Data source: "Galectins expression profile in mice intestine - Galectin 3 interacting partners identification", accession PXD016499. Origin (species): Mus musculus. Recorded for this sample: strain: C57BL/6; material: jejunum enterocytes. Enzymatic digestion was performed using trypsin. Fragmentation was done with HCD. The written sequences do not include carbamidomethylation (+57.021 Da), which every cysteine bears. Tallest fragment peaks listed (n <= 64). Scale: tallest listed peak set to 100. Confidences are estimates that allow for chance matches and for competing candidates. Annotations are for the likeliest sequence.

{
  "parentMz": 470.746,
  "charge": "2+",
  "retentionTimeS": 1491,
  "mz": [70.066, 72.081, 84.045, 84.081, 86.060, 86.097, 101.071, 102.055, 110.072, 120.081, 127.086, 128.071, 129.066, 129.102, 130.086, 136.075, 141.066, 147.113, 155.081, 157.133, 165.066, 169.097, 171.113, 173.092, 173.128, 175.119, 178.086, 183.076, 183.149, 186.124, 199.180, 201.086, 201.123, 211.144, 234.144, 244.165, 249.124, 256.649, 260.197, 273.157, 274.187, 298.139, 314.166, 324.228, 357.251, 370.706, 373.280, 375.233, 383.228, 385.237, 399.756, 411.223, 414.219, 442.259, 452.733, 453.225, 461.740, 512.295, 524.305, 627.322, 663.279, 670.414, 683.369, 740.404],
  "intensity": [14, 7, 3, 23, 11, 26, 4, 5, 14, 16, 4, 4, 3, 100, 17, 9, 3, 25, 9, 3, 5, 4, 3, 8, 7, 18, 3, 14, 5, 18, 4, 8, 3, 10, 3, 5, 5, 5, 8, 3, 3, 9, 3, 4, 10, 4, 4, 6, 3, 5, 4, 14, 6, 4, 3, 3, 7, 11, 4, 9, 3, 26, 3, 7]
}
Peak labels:
ion	m/z
y1 +R	175.119
y2 +V	274.187
y3 +T	375.233
y4 +H	512.295
y4^2+	256.649
y5 +D	627.322
y6 +L	740.404
y6^2+	370.706
y7^2+ +S	414.219
b2 +[+42.0106]-AS	201.086
b3 +L	314.166
b2-H2O	183.076
a1	86.060
a2	173.092
precursor-H2O^2+	461.740
imm V	72.081
imm L/I	86.097
imm H	110.072
Candidate: [+42.0106]-ASLDHTVR - 85%
Modified residues: acetylation on the N-terminus | Explained intensity: 28% | Bonds covered: 7 of 7 | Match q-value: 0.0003 | Protein match: Peroxisomal bifunctional enzyme (Ehhadh, Q9DBM2) | Protein positions: 39-46